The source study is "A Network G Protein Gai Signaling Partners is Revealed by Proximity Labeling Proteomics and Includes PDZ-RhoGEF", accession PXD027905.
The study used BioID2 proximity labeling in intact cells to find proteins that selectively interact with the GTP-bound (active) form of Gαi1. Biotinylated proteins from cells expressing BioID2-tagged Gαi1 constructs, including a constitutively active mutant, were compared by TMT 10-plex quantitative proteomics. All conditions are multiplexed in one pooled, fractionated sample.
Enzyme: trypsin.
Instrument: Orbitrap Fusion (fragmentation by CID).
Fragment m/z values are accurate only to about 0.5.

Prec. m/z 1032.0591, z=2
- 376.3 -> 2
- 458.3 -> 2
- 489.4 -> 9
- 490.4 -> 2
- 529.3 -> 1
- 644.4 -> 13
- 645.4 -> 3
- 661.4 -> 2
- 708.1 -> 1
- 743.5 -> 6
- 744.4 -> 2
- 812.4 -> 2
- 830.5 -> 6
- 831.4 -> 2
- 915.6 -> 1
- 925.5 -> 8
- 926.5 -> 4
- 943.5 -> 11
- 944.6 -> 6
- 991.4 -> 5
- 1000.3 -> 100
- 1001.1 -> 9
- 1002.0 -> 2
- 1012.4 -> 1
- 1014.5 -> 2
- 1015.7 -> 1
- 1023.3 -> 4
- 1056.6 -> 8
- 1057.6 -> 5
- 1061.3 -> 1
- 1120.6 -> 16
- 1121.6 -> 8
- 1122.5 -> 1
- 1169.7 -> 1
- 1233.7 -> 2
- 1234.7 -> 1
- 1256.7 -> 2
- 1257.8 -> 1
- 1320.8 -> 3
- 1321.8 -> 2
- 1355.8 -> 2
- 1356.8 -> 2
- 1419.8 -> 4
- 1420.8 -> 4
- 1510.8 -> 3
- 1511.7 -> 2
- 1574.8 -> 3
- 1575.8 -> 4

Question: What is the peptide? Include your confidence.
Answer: [TMT6plex]-VEADVSLPSM[Oxidation]QGDLK[TMT6plex]
Assignment confidence: 99%

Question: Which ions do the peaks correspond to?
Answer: 376.3 = y1 | 458.3 = b2 | 489.4 = y2 | 490.4 = y2 iso1 | 529.3 = b3 | 644.4 = b4 | 645.4 = b4 iso1 | 743.5 = b5 | 744.4 = b5 iso1 | 812.4 = b6-H2O | 830.5 = b6 | 831.4 = b6 iso1 | 925.5 = b7-H2O | 943.5 = b7 | 944.6 = b7 iso1 | 1023.3 = prec-H2O++ | 1120.6 = y8 | 1121.6 = y8 iso1 | 1256.7 = b10-H2O | 1257.8 = b10-H2O iso1 | 1320.8 = y10 | 1321.8 = y10 iso1 | 1419.8 = y11 | 1420.8 = y11 iso1 | 1574.8 = b13 | 1575.8 = b13 iso1

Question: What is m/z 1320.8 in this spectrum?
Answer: Peak m/z 1320.8 -> y10: the last 10 residues (SLPSMQGDLK), charge 1+.